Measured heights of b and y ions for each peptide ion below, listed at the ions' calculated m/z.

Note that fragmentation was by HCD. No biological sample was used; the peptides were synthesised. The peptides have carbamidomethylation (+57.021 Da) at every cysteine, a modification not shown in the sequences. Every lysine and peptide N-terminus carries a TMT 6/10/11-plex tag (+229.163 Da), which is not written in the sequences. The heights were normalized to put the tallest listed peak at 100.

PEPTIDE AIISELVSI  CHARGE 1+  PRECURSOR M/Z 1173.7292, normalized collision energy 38
219.1339 / 1 [y2],
301.2073 / 83 [b1],
414.2914 / 100 [b2],
527.3754 / 47 [b3],
614.4075 / 37 [b4],
743.4501 / 82 [b5],
856.5341 / 34 [b6],
955.6025 / 7 [b7],
1042.6345 / 2 [b8]

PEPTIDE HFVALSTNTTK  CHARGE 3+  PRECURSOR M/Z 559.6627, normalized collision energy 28
239.1653 / 1 [y2++],
257.6524 / 5 [b2++],
289.6892 / 3 [y3++],
307.1866 / 30 [b3++],
342.7052 / 100 [b4++],
346.7107 / 2 [y4++],
367.2291 / 8 [b1],
376.2757 / 38 [y1],
397.2345 / 3 [y5++],
399.2472 / 34 [b5++],
440.7505 / 1 [y6++],
442.7632 / 19 [b6++],
477.3234 / 76 [y2],
493.2870 / 2 [b7++],
514.2975 / 15 [b2],
550.3085 / 8 [b8++],
578.3711 / 49 [y3],
600.8323 / 13 [b9++],
613.3660 / 27 [b3],
684.4031 / 64 [b4],
692.4140 / 37 [y4],
793.4617 / 14 [y5],
797.4871 / 38 [b5],
880.4937 / 15 [y6],
884.5192 / 15 [b6],
985.5668 / 3 [b7],
993.5778 / 2 [y7],
1064.6149 / 1 [y8],
1099.6097 / 3 [b8]

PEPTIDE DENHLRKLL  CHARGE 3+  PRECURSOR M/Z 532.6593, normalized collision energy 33
345.1971 / 50 [b1],
363.1744 / 40 [b4++],
419.7165 / 20 [b5++],
436.3181 / 20 [y5++],
474.2397 / 40 [b2],
497.7670 / 10 [b6++],
504.8476 / 30 [y6++],
561.8691 / 100 [y7++],
588.2827 / 40 [b3],
602.4438 / 30 [y3],
626.3904 / 90 [y8++],
725.3416 / 20 [b4]

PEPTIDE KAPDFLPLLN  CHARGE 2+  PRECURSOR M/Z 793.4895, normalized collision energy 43
133.0608 / 17 [y1],
246.1448 / 20 [y2],
456.2816 / 7 [y4],
509.3103 / 100 [b5++],
565.8524 / 73 [b6++],
587.4281 / 37 [b1],
614.3787 / 17 [b7++],
658.4652 / 20 [b2],
870.5449 / 43 [b4],
1017.6133 / 17 [b5],
1130.6974 / 10 [b6]

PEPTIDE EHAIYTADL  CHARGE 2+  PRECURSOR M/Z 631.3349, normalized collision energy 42
132.1019 / 7 [y1],
247.1288 / 9 [y2],
340.7001 / 14 [b4++],
359.2128 / 18 [b1],
422.2318 / 2 [b5++],
496.2717 / 62 [b2],
567.3088 / 100 [b3],
680.3929 / 27 [b4],
843.4562 / 3 [b5]

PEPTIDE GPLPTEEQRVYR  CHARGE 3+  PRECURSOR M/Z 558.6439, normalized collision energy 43
175.1190 / 62 [y1],
287.1917 / 86 [b1],
297.1795 / 3 [y4++],
338.1823 / 19 [y2],
361.2088 / 45 [y5++],
384.2444 / 19 [b2],
425.7301 / 13 [y6++],
437.2507 / 19 [y3],
490.2514 / 2 [y7++],
497.3285 / 100 [b3],
540.7753 / 1 [y8++],
589.3016 / 16 [y9++],
619.3406 / 7 [b9++],
645.8437 / 2 [y10++],
668.8748 / 1 [b10++],
694.3701 / 7 [y11++],
695.4290 / 5 [b5],
721.4104 / 2 [y5],
750.4064 / 4 [b11++],
824.4716 / 5 [b6],
850.4530 / 1 [y6],
953.5141 / 3 [b7],
1080.5432 / 1 [y8],
1081.5728 / 1 [b8],
1177.5961 / 5 [y9]

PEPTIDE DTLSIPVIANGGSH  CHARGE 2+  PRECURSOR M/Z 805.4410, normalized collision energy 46
156.0768 / 100 [y1],
243.1088 / 16 [y2],
300.1302 / 6 [y3],
345.1971 / 29 [b1],
357.1517 / 10 [y4],
446.2448 / 31 [b2],
471.1946 / 4 [y5],
542.2318 / 3 [y6],
559.3289 / 34 [b3],
646.3609 / 72 [b4],
655.3158 / 1 [y7],
759.4450 / 28 [b5],
856.4977 / 5 [b6],
955.5662 / 6 [b7]

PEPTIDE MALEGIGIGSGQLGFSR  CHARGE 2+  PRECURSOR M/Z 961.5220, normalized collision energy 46
175.1190 / 33 [y1],
262.1510 / 7 [y2],
361.2107 / 100 [b1],
409.2194 / 5 [y3],
432.2478 / 88 [b2],
466.2408 / 10 [y4],
545.3318 / 29 [b3],
579.3250 / 7 [y5],
674.3745 / 27 [b4],
707.3835 / 2 [y6],
731.3959 / 39 [b5],
764.4050 / 4 [y7],
844.4800 / 9 [b6],
851.4370 / 2 [y8],
901.5015 / 20 [b7],
908.4584 / 5 [y9],
1014.5855 / 2 [b8],
1021.5425 / 1 [y10],
1071.6069 / 1 [b9],
1078.5640 / 5 [y11],
1191.6481 / 1 [y12],
1248.6696 / 5 [y13],
1377.7122 / 2 [y14]

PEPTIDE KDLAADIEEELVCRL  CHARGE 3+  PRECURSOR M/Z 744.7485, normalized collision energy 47
288.2030 / 4 [y2],
294.2177 / 4 [b1++],
351.7312 / 100 [b2++],
408.2732 / 17 [b3++],
443.7917 / 14 [b4++],
448.2337 / 4 [y3],
479.3103 / 8 [b5++],
536.8238 / 70 [b6++],
547.3021 / 10 [y4],
587.4281 / 2 [b1],
593.3658 / 6 [b7++],
657.8871 / 10 [b8++],
660.3862 / 6 [y5],
702.4550 / 8 [b2],
722.4084 / 6 [b9++],
786.9297 / 2 [b10++],
789.4287 / 3 [y6],
815.5391 / 2 [b3],
886.5762 / 2 [b4],
1047.5139 / 6 [y8],
1072.6403 / 4 [b6],
1160.5980 / 4 [y9],
1417.6991 / 2 [y12]

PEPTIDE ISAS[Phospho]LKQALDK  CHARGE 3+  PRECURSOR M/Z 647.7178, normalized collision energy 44
343.2543 / 42 [b1],
376.2757 / 100 [y1],
430.2863 / 25 [b2],
491.3027 / 11 [y2],
501.3234 / 9 [b3],
580.8738 / 5 [y6++],
604.3867 / 24 [y3],
637.4158 / 5 [y7++],
675.4238 / 14 [y4],
803.4824 / 7 [y5]

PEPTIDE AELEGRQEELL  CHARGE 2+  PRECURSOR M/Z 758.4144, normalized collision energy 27
245.1860 / 9 [y2],
301.2073 / 16 [b1],
430.2499 / 25 [b2],
443.2532 / 13 [b6++],
507.2825 / 7 [b7++],
543.3340 / 10 [b3],
571.8038 / 33 [b8++],
631.3297 / 3 [y5],
636.3251 / 80 [b9++],
672.3766 / 46 [b4],
692.8671 / 100 [b10++],
729.3980 / 3 [b5],
844.4523 / 35 [y7],
885.4991 / 4 [b6],
973.4949 / 6 [y8],
1086.5790 / 13 [y9],
1215.6216 / 7 [y10],
1271.6429 / 3 [b9]

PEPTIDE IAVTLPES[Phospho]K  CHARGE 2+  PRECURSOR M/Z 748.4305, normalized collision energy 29
343.2543 / 67 [b1],
376.2757 / 63 [y1],
414.2914 / 46 [b2],
513.3598 / 54 [b3],
543.2741 / 7 [y2],
614.4075 / 44 [b4],
727.4915 / 100 [b5],
769.3694 / 36 [y4],
882.4535 / 4 [y5],
953.5869 / 9 [b7],
983.5012 / 14 [y6],
1082.5696 / 7 [y7],
1153.6067 / 12 [y8]

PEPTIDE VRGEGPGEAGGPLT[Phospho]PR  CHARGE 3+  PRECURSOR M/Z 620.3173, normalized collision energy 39
175.1190 / 35 [y1],
243.1735 / 3 [b2++],
271.6842 / 2 [b3++],
272.1717 / 100 [y2],
329.2386 / 4 [b1],
332.1649 / 1 [y5++],
336.2055 / 9 [b4++],
364.7163 / 6 [b5++],
413.2426 / 3 [b6++],
441.7534 / 5 [b7++],
485.3397 / 1 [b2],
506.2747 / 31 [b8++],
541.7932 / 11 [b9++],
570.3040 / 15 [b10++],
598.8147 / 44 [b11++],
647.3411 / 10 [b12++],
671.4038 / 3 [b4],
703.8831 / 7 [b13++],
728.4252 / 3 [b5],
882.4995 / 2 [b7],
1011.5421 / 5 [b8],
1082.5792 / 2 [b9],
1139.6007 / 2 [b10],
1196.6221 / 6 [b11]